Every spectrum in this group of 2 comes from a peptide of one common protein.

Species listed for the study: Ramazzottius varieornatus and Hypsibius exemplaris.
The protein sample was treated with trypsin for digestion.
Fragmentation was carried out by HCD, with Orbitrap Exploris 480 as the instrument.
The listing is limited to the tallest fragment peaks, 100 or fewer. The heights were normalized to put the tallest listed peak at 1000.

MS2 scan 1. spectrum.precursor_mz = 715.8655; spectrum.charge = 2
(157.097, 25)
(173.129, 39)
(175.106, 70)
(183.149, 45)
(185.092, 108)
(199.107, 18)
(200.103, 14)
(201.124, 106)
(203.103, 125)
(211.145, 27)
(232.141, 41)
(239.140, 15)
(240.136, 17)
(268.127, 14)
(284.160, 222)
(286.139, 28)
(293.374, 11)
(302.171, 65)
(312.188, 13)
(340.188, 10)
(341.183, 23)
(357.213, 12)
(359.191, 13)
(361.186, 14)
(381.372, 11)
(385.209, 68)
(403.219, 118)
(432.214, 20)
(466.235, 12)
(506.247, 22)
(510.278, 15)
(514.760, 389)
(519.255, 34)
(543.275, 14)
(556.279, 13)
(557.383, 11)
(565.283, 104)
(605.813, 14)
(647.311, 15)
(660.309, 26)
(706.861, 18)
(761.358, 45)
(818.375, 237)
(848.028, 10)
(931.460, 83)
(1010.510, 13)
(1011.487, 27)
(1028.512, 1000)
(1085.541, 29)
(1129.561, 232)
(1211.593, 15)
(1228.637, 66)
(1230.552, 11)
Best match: TTVTPLGNQSAEGR 99%
Ion assignments: 232.14: y2, 361.19: y3, 519.26: y5, 647.31: y6, 761.36: y7, 818.38: y8, 931.46: y9, 466.24: y9++, 1028.51: y10, 514.76: y10++, 1129.56: y11, 565.28: y11++, 1228.64: y12, 203.10: b2, 302.17: b3, 403.22: b4, 1010.51: y10-H2O, 1011.49: y10-NH3, 506.25: y10-NH3++, 556.28: y11-H2O++, 1211.59: y12-NH3, 605.81: y12-H2O++, 185.09: b2-H2O, 284.16: b3-H2O, 385.21: b4-H2O, 175.11: a2, 706.86: precursor-H2O++, 173.13: int TV-CO, 183.15: int PL-CO, 199.11: int TP, 201.12: int TV, 211.15: int PL

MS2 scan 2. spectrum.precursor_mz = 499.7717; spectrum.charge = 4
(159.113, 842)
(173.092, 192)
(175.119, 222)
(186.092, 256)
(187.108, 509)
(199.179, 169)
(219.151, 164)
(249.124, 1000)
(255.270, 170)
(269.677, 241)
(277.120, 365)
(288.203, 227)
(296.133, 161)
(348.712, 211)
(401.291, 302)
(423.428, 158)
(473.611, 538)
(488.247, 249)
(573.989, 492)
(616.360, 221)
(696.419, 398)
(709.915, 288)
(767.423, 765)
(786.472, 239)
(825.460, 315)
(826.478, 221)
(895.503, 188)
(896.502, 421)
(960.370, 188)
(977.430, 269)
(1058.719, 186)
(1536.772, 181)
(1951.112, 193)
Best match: FESVDVRPAVAETGHLIR 99%
Ion assignments: 175.12: y1, 288.20: y2, 401.29: y3, 269.68: y4++, 696.42: y6, 348.71: y6++, 825.46: y7, 896.50: y8, 709.92: y13++, 473.61: y13+++, 767.42: y14++, 573.99: y16+++, 277.12: b2, 249.12: a2, 159.11: int SV-CO, 187.11: int SV

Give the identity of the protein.
Uncharacterized protein (RvY_13714-1, A0A1D1VR06, Ramazzottius varieornatus).

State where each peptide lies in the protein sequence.
FESVDVRPAVAETGHLIR (317-334), TTVTPLGNQSAEGR (860-873).

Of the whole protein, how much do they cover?
4% (32 of 875 residues).